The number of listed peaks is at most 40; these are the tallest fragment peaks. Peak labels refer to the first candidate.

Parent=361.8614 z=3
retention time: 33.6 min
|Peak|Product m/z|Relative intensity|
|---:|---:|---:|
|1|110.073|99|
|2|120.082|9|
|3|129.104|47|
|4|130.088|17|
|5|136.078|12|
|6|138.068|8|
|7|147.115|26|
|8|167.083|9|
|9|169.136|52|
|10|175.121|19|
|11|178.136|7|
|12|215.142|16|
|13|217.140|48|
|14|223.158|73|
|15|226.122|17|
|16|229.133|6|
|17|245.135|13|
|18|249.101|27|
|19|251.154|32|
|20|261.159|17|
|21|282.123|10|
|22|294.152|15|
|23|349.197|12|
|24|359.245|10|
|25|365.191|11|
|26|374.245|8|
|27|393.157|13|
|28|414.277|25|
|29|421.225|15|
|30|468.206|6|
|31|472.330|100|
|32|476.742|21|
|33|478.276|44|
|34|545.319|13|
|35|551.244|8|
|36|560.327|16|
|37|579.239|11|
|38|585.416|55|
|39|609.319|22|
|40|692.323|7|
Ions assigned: immonium H (110.073), y(1)-H2O (129.104), y(1)-NH3 (130.088), y(1) (147.115), a(2) (215.142), y(2) (261.159), SGH internal (282.123), y(5)++ (349.197), y(3) (374.245), y(7)++ (421.225), SGHW internal (468.206), y(8)-H2O++ (476.742), y(4) (560.327), b(6)-H2O (692.323)
Hits:
* IESGHWLNK (prob. 0.99)
Modified residues: none
Calculated mass: 1082.5509 Da
Intensity explained: 32%
Cleavages seen: 6 of 8
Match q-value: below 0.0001

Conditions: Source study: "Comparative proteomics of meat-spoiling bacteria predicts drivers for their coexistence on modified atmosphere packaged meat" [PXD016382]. Conditions of this sample: material: bacterial cells; medium: meat simulation medium; time: exponential growth phase. Peptides were generated by digestion with trypsin. Spectra from Q Exactive HF-X, fragmentation method HCD.